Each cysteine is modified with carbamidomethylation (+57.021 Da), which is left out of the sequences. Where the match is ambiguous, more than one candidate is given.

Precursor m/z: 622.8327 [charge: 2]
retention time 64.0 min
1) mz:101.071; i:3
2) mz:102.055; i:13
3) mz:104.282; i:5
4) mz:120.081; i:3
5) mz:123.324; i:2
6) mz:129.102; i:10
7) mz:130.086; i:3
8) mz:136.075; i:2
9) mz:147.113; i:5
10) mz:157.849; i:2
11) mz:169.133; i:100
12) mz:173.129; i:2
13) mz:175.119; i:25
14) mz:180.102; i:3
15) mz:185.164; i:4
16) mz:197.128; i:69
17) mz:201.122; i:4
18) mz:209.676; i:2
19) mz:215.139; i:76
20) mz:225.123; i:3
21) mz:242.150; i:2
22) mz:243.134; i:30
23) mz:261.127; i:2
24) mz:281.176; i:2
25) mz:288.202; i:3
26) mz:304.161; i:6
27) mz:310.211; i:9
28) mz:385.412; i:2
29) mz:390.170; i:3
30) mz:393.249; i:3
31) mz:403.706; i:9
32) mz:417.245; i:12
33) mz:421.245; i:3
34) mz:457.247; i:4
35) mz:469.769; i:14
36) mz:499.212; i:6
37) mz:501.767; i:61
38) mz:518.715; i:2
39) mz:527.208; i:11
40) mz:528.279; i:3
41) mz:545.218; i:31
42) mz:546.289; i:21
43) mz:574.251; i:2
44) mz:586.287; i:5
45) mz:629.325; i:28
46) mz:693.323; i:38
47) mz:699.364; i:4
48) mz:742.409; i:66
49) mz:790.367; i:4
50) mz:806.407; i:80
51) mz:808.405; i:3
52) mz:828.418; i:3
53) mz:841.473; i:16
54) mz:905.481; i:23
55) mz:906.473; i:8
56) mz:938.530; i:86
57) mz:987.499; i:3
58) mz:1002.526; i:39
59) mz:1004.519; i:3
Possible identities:
#1 LEPVIM[Oxidation]ELER (99%)
Formula: C54H93N13O18S
Monoisotopic mass: 1243.6482 Da
Intensity explained: 86%
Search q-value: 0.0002
Precursor neutral mass: 1243.651 Da
Order taken from the database: L1-E2
Ions assigned:
1) mz:101.071; i:3; id:?
2) mz:102.055; i:13; id:imm E
3) mz:104.282; i:5; id:?
4) mz:120.081; i:3; id:?
5) mz:123.324; i:2; id:?
6) mz:129.102; i:10; id:?
7) mz:130.086; i:3; id:?
8) mz:136.075; i:2; id:?
9) mz:147.113; i:5; id:?
10) mz:157.849; i:2; id:?
11) mz:169.133; i:100; id:int(PV-CO)
12) mz:173.129; i:2; id:?
13) mz:175.119; i:25; id:y1
14) mz:180.102; i:3; id:?
15) mz:185.164; i:4; id:?
16) mz:197.128; i:69; id:int(PV)
17) mz:201.122; i:4; id:?
18) mz:209.676; i:2; id:?
19) mz:215.139; i:76; id:a2
20) mz:225.123; i:3; id:b2-H2O
21) mz:242.150; i:2; id:?
22) mz:243.134; i:30; id:b2
23) mz:261.127; i:2; id:int(IM[Oxidation])
24) mz:281.176; i:2; id:?
25) mz:288.202; i:3; id:?
26) mz:304.161; i:6; id:y2
27) mz:310.211; i:9; id:int(PVI)
28) mz:385.412; i:2; id:?
29) mz:390.170; i:3; id:int(IM[Oxidation]E)
30) mz:393.249; i:3; id:?
31) mz:403.706; i:9; id:y6++
32) mz:417.245; i:12; id:y3
33) mz:421.245; i:3; id:b4-H2O
34) mz:457.247; i:4; id:int(PVIM[Oxidation])
35) mz:469.769; i:14; id:y8-CH4SO++
36) mz:499.212; i:6; id:?
37) mz:501.767; i:61; id:y8++
38) mz:518.715; i:2; id:?
39) mz:527.208; i:11; id:?
40) mz:528.279; i:3; id:y4-H2O
41) mz:545.218; i:31; id:?
42) mz:546.289; i:21; id:y4
43) mz:574.251; i:2; id:?
44) mz:586.287; i:5; id:int(PVIM[Oxidation]E)
45) mz:629.325; i:28; id:y5-CH4SO
46) mz:693.323; i:38; id:y5
47) mz:699.364; i:4; id:?
48) mz:742.409; i:66; id:y6-CH4SO
49) mz:790.367; i:4; id:?
50) mz:806.407; i:80; id:y6
51) mz:808.405; i:3; id:?
52) mz:828.418; i:3; id:b7
53) mz:841.473; i:16; id:y7-CH4SO
54) mz:905.481; i:23; id:y7
55) mz:906.473; i:8; id:?
56) mz:938.530; i:86; id:y8-CH4SO
57) mz:987.499; i:3; id:?
58) mz:1002.526; i:39; id:y8
59) mz:1004.519; i:3; id:?

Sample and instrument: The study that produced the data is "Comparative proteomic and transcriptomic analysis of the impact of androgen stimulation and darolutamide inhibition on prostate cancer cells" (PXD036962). This sample is of Homo sapiens origin. Sample conditions: strain: VCaP; material: prostate cancer cell line. Digestion: trypsin. Setup: Q Exactive Plus, HCD.